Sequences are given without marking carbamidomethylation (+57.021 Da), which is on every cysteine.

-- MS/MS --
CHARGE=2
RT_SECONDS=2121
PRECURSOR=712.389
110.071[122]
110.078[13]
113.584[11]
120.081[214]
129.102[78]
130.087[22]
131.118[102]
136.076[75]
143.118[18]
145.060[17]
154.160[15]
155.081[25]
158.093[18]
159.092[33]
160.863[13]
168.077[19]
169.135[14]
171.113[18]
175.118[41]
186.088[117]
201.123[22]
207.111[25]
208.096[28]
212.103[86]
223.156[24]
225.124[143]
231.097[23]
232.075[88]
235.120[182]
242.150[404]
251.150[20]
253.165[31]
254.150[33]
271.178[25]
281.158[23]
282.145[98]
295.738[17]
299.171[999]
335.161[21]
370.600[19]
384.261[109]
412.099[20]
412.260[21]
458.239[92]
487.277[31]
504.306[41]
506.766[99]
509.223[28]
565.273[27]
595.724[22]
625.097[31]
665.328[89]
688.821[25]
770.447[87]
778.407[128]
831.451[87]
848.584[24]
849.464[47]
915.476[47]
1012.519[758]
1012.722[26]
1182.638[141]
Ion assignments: 509.223 [y4] | 665.328 [y5] | 778.407 [y6] | 915.476 [y7] | 458.239 [y7(2+)] | 1012.519 [y8] | 506.766 [y8(2+)] | 1182.638 [y10] | 242.150 [b2] | 299.171 [b3] | 412.260 [b4] | 225.124 [b2-17] | 281.158 [b3-18] | 282.145 [b3-17] | 271.178 [a3] | 384.261 [a4] | 143.118 [internal-GI-28] | 158.093 [internal-QG-28] | 171.113 [internal-GI] | 186.088 [internal-QG] | 223.156 [internal-HL-28] | 231.097 [internal-TE] | 235.120 [internal-PH] | 251.150 [internal-HL] | 504.306 [internal-PHLR] | 110.071 [immonium H] | 136.076 [immonium Y]
Sequence: IQGIPHLRPTEY (99%)
Modifications: none | Calculated mass: 1422.7619 Da | Bond coverage: 7 of 11 | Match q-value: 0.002 | From protein: Large ribosomal subunit protein eL34y (RPL34B, Q9FE65) | Species: Arabidopsis thaliana | Termini: one end was not made by the enzyme

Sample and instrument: Derived from Arabidopsis thaliana. Conditions of this sample: material: seedlings, 3 days old; strain: Col-0; genotype: pACTIN2::FLAG-eL18y transgenic; extract: anti-FLAG immunoprecipitate; method: in-gel digest, nanoLC-MS/MS Q Exactive. The peptides come from proteins digested with trypsin. For these spectra the fragmentation method was HCD.